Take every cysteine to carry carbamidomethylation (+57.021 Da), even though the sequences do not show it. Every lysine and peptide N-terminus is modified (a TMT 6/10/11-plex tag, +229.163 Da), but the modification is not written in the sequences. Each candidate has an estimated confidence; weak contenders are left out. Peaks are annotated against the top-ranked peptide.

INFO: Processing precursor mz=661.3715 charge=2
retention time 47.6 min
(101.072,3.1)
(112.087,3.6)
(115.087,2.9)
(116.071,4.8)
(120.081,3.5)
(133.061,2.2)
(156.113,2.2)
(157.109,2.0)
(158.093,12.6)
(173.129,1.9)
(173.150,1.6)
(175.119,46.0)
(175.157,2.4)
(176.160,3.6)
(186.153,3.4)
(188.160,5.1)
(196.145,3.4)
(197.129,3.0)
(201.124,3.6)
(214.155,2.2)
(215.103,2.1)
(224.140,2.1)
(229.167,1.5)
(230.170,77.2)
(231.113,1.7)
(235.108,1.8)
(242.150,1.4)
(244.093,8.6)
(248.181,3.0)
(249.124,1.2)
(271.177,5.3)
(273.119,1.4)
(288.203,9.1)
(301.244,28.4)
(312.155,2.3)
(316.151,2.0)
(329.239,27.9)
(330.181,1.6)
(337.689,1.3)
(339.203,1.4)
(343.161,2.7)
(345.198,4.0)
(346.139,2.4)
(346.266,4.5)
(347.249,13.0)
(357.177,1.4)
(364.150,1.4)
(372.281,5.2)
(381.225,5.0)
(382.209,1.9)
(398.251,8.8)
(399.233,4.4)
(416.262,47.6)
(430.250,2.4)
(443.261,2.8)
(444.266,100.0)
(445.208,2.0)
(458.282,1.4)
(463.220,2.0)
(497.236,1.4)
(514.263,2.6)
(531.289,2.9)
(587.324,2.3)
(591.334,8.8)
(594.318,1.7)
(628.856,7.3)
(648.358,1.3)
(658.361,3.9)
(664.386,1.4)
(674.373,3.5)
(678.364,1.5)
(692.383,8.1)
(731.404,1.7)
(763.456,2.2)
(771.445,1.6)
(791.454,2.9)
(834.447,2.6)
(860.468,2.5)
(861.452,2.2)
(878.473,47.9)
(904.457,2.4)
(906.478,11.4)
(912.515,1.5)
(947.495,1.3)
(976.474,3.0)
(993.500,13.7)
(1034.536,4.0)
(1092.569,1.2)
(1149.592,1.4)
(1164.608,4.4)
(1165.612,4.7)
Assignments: 101.072 imm Q | 112.087 imm R-NH3 | 120.081 imm F | 157.109 y1-H2O | 158.093 y1-NH3 | 173.129 internal-TV-CO | 175.119 y1 | 201.124 internal-TV | 214.155 internal-QI-CO | 215.103 internal-VD | 230.170 intact tag | 231.113 internal-FT-H2O | 242.150 internal-QI | 244.093 internal-DQ | 249.124 internal-FT | 271.177 y2-NH3 | 288.203 y2 | 301.244 a1 | 316.151 internal-TVD | 329.239 b1 | 343.161 internal-VDQ | 346.139 internal-N(deam)FT-H2O | 357.177 internal-DQI | 364.150 internal-N(deam)FT | 398.251 y3-H2O | 399.233 y3-NH3 | 416.262 y3 | 444.266 b2 | 463.220 internal-N(deam)FTV | 514.263 y4-NH3 | 531.289 y4 | 591.334 b3 | 664.386 a4 | 674.373 b4-H2O | 692.383 b4 | 731.404 y6 | 763.456 a5 | 791.454 b5 | 860.468 y7-H2O | 861.452 y7-NH3 | 878.473 y7 | 906.478 b6 | 976.474 y8-NH3 | 993.500 y8 | 1034.536 b7
Call: VN(deam)FTVDQIR
P(correct): 0.99
PTMs: deamidation on N2; Elemental formula: C56[13C]4H97N14[15N]O18; Calculated mass: 1320.7241 Da; Precursor error: +3.3 ppm; Bonds covered: 8 of 8; From protein: Elongation factor 2 (Eef2, P58252); Residues: 2-10; Species: Mus musculus; Measured neutral mass: 1320.728 Da; Order not shown by the fragments: none

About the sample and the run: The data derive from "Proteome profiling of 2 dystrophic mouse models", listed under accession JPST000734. The sample material stems from Mus musculus. Sample conditions: strain: C57BL/6 background; material: tibialis anterior muscle; health: mixed: healthy and Duchenne muscular dystrophy models; multiplexed genotypes: wild type, mdx, mdx52 (3 mice each); fraction: IEF fraction 10. enzyme=trypsin. For these measurements the instrument was Q Exactive and fragmentation was done by HCD.